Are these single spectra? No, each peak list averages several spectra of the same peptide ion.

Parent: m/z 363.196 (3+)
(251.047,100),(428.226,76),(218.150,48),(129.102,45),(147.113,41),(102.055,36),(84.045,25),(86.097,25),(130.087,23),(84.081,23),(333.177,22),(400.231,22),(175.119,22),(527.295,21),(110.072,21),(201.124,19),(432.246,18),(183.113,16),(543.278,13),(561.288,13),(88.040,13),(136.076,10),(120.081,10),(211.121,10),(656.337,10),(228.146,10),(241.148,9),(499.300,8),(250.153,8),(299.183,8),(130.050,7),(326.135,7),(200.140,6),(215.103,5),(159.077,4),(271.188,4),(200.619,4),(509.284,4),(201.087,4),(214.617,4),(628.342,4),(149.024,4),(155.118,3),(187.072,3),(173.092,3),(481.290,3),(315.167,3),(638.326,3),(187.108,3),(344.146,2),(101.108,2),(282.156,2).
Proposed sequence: ARAEVEVDAK
Match confidence: 99%
Next best: none found
Mods: none
Theoretical neutral mass: 1086.5669 Da
Taxon: Escherichia coli
Residues the ladder does not order: A1-R2
Fragment matches: imm(E-H2O) 84.05 | imm(K-NH3) 84.08 | imm(D) 88.04 | imm(K) 101.11 | imm(E) 102.06 | y1-H2O+ 129.10 | y1-NH3+ 130.09 | y1+ 147.11 | internal DA-CO 159.08 | internal AE-CO 173.09 | internal DA 187.07 | internal VD-CO 187.11 | y2-H2O+ 200.14 | internal AE 201.09 | y2-NH3+ 201.12 | b2-NH3+ 211.12 | b4++ 214.62 | internal VD 215.10 | y2+ 218.15 | b2+ 228.15 | a3+ 271.19 | b3-NH3+ 282.16 | b3+ 299.18 | y3-H2O+ 315.17 | internal EVD-H2O 326.14 | y3+ 333.18 | internal EVD 344.15 | a4+ 400.23 | b4+ 428.23 | y4+ 432.25 | a5+ 499.30 | b5-H2O+ 509.28 | b5+ 527.30 | y5-H2O+ 543.28 | y5+ 561.29 | a6+ 628.34 | b6-H2O+ 638.33 | b6+ 656.34

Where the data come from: The sample originates from Escherichia coli. The fragmentation method was HCD.